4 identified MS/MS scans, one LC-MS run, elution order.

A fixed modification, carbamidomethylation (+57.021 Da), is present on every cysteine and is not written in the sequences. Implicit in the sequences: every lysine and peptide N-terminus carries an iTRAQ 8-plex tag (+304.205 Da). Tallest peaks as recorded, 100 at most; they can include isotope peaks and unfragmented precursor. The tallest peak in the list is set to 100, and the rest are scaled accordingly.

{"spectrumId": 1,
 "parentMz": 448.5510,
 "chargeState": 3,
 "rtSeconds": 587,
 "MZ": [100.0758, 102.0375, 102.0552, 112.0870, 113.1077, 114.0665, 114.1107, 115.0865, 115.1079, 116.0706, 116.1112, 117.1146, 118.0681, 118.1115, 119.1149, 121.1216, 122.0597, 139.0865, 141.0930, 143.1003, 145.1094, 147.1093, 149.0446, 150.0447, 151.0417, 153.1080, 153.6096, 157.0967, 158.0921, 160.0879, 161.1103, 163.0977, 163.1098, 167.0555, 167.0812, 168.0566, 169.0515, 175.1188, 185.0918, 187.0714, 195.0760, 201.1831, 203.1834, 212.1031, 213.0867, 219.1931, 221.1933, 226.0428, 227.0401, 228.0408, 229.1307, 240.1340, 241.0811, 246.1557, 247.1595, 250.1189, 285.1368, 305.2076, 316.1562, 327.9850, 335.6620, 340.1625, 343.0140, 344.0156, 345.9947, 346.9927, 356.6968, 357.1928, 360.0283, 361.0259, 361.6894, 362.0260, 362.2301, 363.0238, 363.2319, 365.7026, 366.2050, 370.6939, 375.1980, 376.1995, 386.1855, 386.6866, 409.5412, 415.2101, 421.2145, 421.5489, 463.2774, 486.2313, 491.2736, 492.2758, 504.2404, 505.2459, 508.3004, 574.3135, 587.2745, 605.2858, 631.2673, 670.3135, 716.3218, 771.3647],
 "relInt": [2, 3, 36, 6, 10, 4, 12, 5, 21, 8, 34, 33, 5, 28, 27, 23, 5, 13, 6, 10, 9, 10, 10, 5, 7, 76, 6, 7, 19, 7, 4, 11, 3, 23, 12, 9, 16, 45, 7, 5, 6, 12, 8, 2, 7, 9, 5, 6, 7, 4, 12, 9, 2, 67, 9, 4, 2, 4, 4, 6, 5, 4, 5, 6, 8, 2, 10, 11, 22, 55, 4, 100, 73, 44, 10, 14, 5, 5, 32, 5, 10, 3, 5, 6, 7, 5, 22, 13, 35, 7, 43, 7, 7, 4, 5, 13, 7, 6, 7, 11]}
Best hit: GEM(ox)TTEEAR [99%]
Intensity explained: 46%
Organism: Microcystis aeruginosa
Order taken from the database: M3-T4
Interpreted peaks: 175.1188 = y1 | 246.1557 = y2 | 375.1980 = y3 | 504.2404 = y4 | 605.2858 = y5 | 362.2301 = b1 | 491.2736 = b2 | 158.0921 = y1-NH3 | 229.1307 = y2-NH3 | 486.2313 = y4-H2O | 587.2745 = y5-H2O | 574.3135 = b3-CH4SO | 463.2774 = a2 | 102.0552 = imm E | 112.0870 = imm R-NH3 | 113.1077 = tag reporter | 114.1107 = tag reporter | 115.1079 = tag reporter | 116.1112 = tag reporter | 117.1146 = tag reporter | 118.1115 = tag reporter | 119.1149 = tag reporter | 121.1216 = tag reporter | 247.1595 = y2 iso1 | 363.2319 = b1 iso1 | 376.1995 = y3 iso1 | 492.2758 = b2 iso1 | 505.2459 = y4 iso1

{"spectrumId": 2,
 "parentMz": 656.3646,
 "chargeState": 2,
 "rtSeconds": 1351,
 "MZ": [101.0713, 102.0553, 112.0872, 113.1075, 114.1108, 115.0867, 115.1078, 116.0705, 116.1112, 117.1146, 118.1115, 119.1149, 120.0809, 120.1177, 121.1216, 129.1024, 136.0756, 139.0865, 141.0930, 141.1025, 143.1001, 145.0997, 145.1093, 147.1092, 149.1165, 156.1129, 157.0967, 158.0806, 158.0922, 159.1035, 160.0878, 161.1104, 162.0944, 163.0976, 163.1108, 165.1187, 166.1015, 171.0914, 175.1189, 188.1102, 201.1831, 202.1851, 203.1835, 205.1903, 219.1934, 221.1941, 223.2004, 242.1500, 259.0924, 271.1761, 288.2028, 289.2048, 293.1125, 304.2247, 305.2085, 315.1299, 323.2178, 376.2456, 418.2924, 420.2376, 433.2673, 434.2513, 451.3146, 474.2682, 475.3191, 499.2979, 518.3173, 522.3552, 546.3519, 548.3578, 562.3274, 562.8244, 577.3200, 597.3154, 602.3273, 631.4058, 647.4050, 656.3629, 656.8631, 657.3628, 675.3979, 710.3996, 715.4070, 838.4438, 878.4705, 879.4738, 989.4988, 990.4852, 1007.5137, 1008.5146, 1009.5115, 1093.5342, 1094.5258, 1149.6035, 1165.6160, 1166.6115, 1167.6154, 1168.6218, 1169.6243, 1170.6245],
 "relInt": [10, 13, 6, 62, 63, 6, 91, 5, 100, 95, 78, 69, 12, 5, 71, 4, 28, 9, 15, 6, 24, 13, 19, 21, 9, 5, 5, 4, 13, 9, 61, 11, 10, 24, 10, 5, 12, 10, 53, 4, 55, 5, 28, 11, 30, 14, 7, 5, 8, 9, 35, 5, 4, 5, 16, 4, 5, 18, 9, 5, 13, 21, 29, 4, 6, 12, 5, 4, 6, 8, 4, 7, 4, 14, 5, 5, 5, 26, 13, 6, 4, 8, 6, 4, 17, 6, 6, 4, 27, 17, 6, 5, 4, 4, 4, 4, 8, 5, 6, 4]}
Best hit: EYLQGEIR [85%]
Intensity explained: 55%
Organism: Microcystis aeruginosa
Order taken from the database: G5-E6
Interpreted peaks: 175.1189 = y1 | 288.2028 = y2 | 474.2682 = y4 | 602.3273 = y5 | 715.4070 = y6 | 878.4705 = y7 | 434.2513 = b1 | 597.3154 = b2 | 710.3996 = b3 | 158.0922 = y1-NH3 | 271.1761 = y2-NH3 | 656.3629 = parent^2+ | 315.1299 = internal QGE | 101.0713 = imm Q | 102.0553 = imm E | 112.0872 = imm R-NH3 | 136.0756 = imm Y | 113.1075 = tag reporter | 114.1108 = tag reporter | 115.1078 = tag reporter | 116.1112 = tag reporter | 117.1146 = tag reporter | 118.1115 = tag reporter | 119.1149 = tag reporter | 120.1177 = tag reporter | 121.1216 = tag reporter | 289.2048 = y2 iso1 | 656.8631 = parent^2+ iso1 | 657.3628 = parent^2+ iso2 | 879.4738 = y7 iso1

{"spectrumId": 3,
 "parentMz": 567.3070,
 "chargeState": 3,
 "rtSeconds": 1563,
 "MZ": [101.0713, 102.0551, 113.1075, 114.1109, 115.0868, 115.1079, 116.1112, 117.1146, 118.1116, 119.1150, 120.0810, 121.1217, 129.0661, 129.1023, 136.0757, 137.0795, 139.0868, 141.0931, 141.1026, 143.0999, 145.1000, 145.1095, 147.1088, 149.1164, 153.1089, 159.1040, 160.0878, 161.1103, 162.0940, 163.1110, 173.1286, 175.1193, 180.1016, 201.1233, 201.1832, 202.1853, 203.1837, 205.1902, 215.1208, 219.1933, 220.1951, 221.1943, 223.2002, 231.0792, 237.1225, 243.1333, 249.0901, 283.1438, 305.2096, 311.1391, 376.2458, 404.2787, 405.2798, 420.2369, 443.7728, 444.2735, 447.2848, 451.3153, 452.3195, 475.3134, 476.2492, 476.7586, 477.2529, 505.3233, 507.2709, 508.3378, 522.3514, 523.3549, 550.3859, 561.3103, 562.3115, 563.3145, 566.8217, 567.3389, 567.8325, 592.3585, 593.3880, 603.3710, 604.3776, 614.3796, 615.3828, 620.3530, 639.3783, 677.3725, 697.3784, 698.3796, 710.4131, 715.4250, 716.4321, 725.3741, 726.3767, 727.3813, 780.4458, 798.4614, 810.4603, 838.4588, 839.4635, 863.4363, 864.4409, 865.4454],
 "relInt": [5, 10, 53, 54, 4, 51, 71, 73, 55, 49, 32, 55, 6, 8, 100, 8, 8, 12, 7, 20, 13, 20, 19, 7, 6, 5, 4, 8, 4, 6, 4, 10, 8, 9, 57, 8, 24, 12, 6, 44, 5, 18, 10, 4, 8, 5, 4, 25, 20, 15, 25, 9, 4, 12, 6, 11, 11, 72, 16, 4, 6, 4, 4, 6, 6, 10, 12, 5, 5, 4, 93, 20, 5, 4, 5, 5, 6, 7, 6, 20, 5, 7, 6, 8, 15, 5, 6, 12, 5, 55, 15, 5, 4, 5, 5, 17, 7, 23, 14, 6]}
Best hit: AADYLM(ox)TYK [99%]
Intensity explained: 59%
Organism: Microcystis aeruginosa
Order taken from the database: none
Interpreted peaks: 451.3153 = y1 | 614.3796 = y2 | 715.4250 = y3 | 376.2458 = b1 | 447.2848 = b2 | 562.3115 = b3 | 725.3741 = b4 | 838.4588 = b5 | 798.4614 = y4-CH4SO | 697.3784 = a4 | 810.4603 = a5 | 561.3103 = parent-H2O^3+ | 136.0757 = imm Y | 305.2096 = cleaved tag | 113.1075 = tag reporter | 114.1109 = tag reporter | 115.1079 = tag reporter | 116.1112 = tag reporter | 117.1146 = tag reporter | 118.1116 = tag reporter | 119.1150 = tag reporter | 121.1217 = tag reporter | 137.0795 = imm Y iso1 | 452.3195 = y1 iso1 | 563.3145 = b3 iso1 | 615.3828 = y2 iso1 | 698.3796 = a4 iso1 | 716.4321 = y3 iso1 | 726.3767 = b4 iso1 | 727.3813 = b4 iso2 | 839.4635 = b5 iso1

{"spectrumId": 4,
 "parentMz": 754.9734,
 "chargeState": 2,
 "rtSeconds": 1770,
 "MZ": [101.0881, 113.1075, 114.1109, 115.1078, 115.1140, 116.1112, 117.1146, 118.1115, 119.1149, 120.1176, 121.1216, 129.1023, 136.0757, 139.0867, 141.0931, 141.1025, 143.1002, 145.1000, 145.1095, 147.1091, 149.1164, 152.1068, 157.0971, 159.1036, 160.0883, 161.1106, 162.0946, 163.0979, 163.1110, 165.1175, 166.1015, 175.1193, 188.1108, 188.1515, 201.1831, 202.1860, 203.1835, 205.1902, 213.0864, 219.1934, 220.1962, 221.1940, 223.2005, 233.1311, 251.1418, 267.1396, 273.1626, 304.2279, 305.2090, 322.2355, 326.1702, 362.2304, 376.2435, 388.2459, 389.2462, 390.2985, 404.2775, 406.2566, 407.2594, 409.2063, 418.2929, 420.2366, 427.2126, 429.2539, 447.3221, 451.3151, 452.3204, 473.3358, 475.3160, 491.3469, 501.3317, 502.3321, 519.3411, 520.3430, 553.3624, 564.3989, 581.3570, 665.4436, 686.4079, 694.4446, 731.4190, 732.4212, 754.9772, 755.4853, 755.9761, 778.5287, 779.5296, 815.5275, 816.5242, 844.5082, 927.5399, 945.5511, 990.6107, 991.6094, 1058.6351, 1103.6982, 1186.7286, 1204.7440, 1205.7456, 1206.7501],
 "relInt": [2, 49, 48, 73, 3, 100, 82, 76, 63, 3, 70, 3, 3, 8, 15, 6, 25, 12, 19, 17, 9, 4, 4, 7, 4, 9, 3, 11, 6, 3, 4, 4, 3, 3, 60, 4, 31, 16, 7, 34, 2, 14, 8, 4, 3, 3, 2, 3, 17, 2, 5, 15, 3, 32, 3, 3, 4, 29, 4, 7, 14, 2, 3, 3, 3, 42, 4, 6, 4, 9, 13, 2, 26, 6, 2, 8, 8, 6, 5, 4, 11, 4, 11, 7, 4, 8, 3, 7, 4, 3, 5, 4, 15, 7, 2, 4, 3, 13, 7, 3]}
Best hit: TLPDLTLK [99%]
Intensity explained: 61%
Organism: Microcystis aeruginosa
Order taken from the database: P3-D4
Interpreted peaks: 451.3151 = y1 | 564.3989 = y2 | 665.4436 = y3 | 778.5287 = y4 | 990.6107 = y6 | 1103.6982 = y7 | 406.2566 = b1 | 519.3411 = b2 | 731.4190 = b4 | 844.5082 = b5 | 945.5511 = b6 | 1058.6351 = b7 | 501.3317 = b2-H2O | 927.5399 = b6-H2O | 491.3469 = a2 | 754.9772 = parent^2+ | 326.1702 = internal LPD | 427.2126 = internal PDLT | 305.2090 = cleaved tag | 113.1075 = tag reporter | 114.1109 = tag reporter | 115.1078 = tag reporter | 115.1140 = tag reporter | 116.1112 = tag reporter | 117.1146 = tag reporter | 118.1115 = tag reporter | 119.1149 = tag reporter | 120.1176 = tag reporter | 121.1216 = tag reporter | 407.2594 = b1 iso1 | 452.3204 = y1 iso1 | 502.3321 = b2-H2O iso1 | 520.3430 = b2 iso1 | 732.4212 = b4 iso1 | 755.4853 = parent^2+ iso1 | 779.5296 = y4 iso1 | 991.6094 = y6 iso1

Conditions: Sample origin: Microcystis aeruginosa. Cells ground in liquid nitrogen, TCA/acetone precipitation, SDT lysis, FASP trypsin digestion, 8-plex iTRAQ labelling, pooled, SCX fractionation into 15 fractions, C18 nanoLC-MS/MS (60 min) on Q Exactive, positive mode, top-10 HCD. The sample: strain: FACHB-905; material: cells; medium: BG-11 with varied phosphorus; time: 7 days; mixed conditions: phosphorus 5.4 mg/L (2 replicates), 0.054 mg/L (3 replicates), 0 mg/L (3 replicates); fraction: SCX fraction 6. Digestion: trypsin. Spectra from Q Exactive HF, fragmentation method HCD.